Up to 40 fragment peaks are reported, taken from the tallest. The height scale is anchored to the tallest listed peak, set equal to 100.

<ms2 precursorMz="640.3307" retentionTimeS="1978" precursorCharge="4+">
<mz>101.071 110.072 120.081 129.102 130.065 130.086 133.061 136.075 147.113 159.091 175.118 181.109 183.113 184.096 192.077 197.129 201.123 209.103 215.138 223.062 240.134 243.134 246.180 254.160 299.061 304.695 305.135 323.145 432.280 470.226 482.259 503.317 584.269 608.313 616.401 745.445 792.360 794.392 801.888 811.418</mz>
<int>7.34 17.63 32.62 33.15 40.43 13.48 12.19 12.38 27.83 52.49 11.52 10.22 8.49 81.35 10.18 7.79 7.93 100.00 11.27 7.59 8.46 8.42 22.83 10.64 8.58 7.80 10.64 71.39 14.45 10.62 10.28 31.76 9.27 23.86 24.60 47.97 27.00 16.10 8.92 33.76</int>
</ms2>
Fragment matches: 101.071 = imm Q | 110.072 = imm H | 129.102 = y1-H2O | 130.086 = y1-NH3 | 147.113 = y1 | 159.091 = imm W | 181.109 = a2 | 209.103 = b2 | 215.138 = int EI-CO | 243.134 = int EI | 246.180 = y2 | 254.160 = int PR | 305.135 = b3-H2O | 323.145 = b3 | 432.280 = y4 | 470.226 = int PTGVD | 503.317 = y5 | 608.313 = int PRPEQ | 616.401 = y6 | 745.445 = y7 | 792.360 = b8 | 794.392 = int PRPEQW
Best hit: AHNPTGVDPRPEQWK[Succinyl]EIASVVK
Assignment confidence: 40%
Precursor neutral mass: 2557.294 Da

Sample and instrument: Origin (species): Mus musculus. The sample: strain: C57BL/6; material: brain tissue; treatment: sham (saline injection); time: 3 days after surgery; extract: succinyllysine-enriched peptides. The protein sample was treated with trypsin for digestion. Instrument: Q Exactive HF, HCD.